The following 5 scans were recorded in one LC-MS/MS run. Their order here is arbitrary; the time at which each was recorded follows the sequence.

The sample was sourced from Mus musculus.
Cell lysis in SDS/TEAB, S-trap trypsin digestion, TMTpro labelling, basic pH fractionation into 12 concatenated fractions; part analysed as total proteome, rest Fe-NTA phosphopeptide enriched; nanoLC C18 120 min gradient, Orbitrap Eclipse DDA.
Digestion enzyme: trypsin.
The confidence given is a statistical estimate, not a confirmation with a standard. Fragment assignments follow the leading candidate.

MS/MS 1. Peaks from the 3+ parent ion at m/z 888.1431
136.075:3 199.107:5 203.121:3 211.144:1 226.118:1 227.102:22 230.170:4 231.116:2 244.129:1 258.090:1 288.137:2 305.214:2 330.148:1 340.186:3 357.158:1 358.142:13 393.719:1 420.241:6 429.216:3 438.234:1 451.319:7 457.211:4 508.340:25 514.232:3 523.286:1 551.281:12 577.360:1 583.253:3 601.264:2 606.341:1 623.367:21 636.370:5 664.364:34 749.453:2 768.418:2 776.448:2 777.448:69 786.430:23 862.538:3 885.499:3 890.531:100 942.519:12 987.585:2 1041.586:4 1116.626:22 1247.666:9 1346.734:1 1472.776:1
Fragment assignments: 451.319: y1, 508.340: y2, 623.367: y3, 786.430: y4, 393.719: y4(2+), 885.499: y5, 942.519: y6, 1041.586: y7, 420.241: b1, 551.281: b2, 664.364: b3, 777.448: b4, 890.531: b5, 987.585: b6, 1116.626: b7, 1247.666: b8, 1346.734: b9, 606.341: y3-NH3, 768.418: y4-H2O, 1472.776: b11-H2O, 523.286: a2, 636.370: a3, 749.453: a4, 862.538: a5, 199.107: PE-CO internal, 203.121: MV-CO internal, 211.144: LP internal, 226.118: VGS-H2O internal, 227.102: PE internal, 231.116: MV internal, 244.129: VGS internal, 288.137: MVG internal, 340.186: LPE internal, 358.142: PEM internal, 457.211: PEMV internal, 514.232: PEMVG internal, 601.264: PEMVGS internal, 136.075: Imm-Y, 305.214: cleaved tag
Top hit: [+304.2071]-DMIILPEMVGSMVGVYN[+0.9840]GK[+304.2071] (confidence 99%)
RT: 128.0 min

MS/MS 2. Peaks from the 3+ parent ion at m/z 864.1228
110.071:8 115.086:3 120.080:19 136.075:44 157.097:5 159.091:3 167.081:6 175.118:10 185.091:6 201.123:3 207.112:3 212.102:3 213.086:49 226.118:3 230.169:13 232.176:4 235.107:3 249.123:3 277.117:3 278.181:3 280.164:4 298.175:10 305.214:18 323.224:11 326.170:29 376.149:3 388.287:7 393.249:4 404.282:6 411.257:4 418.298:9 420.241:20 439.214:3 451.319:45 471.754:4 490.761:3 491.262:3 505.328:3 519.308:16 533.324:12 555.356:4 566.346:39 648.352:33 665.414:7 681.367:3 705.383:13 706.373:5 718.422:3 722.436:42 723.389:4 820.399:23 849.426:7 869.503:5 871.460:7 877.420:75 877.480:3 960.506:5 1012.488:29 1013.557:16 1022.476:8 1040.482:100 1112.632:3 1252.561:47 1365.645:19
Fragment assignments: 451.319: y1, 566.346: y2, 665.414: y3, 722.436: y4, 869.503: y5, 1013.557: y7, 1112.632: y8, 420.241: b1, 533.324: b2, 648.352: b3, 820.399: b5, 877.420: b6, 1040.482: b7, 1252.561: b9, 1365.645: b10, 1022.476: b7-H2O, 505.328: a2, 849.426: a6, 1012.488: a7, 157.097: VG internal, 185.091: PD-CO internal, 207.112: SF-CO internal, 213.086: PD internal, 235.107: SF internal, 326.170: PDL internal, 376.149: YPD internal, 120.080: Imm-F, 136.075: Imm-Y, 305.214: cleaved tag
Top hit: [+304.2071]-DLDGN[+0.9840]GYPDLIVGSFGVDK[+304.2071] (confidence 99%)
RT: 113.0 min

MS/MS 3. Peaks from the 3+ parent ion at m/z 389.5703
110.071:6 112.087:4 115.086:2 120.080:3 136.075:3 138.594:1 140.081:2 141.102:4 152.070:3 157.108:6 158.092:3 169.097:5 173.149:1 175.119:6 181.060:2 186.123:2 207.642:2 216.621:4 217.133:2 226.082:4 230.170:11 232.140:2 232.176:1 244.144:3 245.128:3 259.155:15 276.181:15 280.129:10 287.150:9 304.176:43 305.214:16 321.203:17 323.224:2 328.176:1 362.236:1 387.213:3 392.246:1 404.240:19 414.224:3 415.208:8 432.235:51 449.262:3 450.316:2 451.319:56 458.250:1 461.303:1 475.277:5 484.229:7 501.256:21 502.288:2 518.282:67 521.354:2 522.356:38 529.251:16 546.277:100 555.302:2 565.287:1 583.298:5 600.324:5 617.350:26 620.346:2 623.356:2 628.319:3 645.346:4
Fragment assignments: 451.319: y1, 522.356: y2, 304.176: b2, 432.235: b3, 216.621: b3(2+), 546.277: b4, 645.346: b5, 287.150: b2-NH3, 414.224: b3-H2O, 415.208: b3-NH3, 529.251: b4-NH3, 628.319: b5-NH3, 276.181: a2, 404.240: a3, 518.282: a4, 617.350: a5, 112.087: Imm-R-NH3, 120.080: Imm-F, 305.214: cleaved tag
Top hit: RFQNVAK[+304.2071] (confidence 98%)
RT: 31.9 min

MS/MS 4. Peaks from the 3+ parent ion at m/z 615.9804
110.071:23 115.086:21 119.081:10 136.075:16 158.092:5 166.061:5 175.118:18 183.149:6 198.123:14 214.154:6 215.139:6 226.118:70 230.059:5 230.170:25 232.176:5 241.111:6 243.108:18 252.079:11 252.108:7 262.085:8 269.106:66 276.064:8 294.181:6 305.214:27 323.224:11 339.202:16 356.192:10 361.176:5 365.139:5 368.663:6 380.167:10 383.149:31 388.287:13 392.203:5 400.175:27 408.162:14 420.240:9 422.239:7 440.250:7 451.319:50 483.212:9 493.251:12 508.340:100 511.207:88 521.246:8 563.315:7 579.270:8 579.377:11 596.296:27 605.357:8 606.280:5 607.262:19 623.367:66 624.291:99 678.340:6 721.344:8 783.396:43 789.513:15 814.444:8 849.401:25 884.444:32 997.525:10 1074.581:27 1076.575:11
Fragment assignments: 451.319: y1, 508.340: y2, 623.367: y3, 783.396: y4, 392.203: y4(2+), 884.444: y5, 997.525: y6, 269.106: b2, 383.149: b3, 511.207: b4, 624.291: b5, 721.344: b6, 361.176: b6(2+), 849.401: b7, 605.357: y3-H2O, 365.139: b3-H2O, 606.280: b5-H2O, 607.262: b5-NH3, 241.111: a2, 483.212: a4, 596.296: a5, 198.123: PQ-CO internal, 215.139: IT internal, 226.118: PQ internal, 243.108: NQ internal, 252.108: HN internal, 262.085: TC[+57.0215] internal, 276.064: C[+57.0215]D internal, 339.202: QIP internal, 356.192: NQI internal, 380.167: HNQ internal, 440.250: PQIT internal, 493.251: HNQI internal, 110.071: Imm-H, 305.214: cleaved tag
Top hit: MHNQIPQITC[+57.0215]DGK[+304.2071] (confidence 99%)
RT: 54.9 min

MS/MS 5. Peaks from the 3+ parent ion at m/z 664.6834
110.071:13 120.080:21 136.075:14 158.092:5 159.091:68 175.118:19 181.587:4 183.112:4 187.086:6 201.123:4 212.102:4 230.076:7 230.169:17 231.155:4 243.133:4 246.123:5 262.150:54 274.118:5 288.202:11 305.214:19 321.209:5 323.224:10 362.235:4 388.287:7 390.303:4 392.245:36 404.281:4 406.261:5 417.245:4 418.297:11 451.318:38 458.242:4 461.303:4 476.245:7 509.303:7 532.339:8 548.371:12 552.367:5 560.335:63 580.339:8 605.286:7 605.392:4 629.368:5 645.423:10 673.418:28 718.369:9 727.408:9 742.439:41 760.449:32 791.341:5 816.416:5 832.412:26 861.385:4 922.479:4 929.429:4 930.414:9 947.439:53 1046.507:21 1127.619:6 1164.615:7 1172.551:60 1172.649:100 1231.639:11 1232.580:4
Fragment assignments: 175.118: y1, 262.150: y2, 476.245: y4, 605.286: y5, 718.369: y6, 832.412: y7, 947.439: y8, 1046.507: y9, 1232.580: y10, 392.245: b1, 560.335: b3, 673.418: b4, 760.449: b5, 158.092: y1-NH3, 929.429: y8-H2O, 930.414: y8-NH3, 742.439: b5-H2O, 461.303: a2, 532.339: a3, 645.423: a4, 183.112: IS-H2O internal, 201.123: IS internal, 230.076: N[+0.9840]N internal, 243.133: LE internal, 246.123: SW-CO internal, 274.118: SW internal, 159.091: Imm-W, 305.214: cleaved tag
Top hit: [+304.2071]-SPAISWVN[+0.9840]NLEVDSR (confidence 98%)
RT: 93.5 min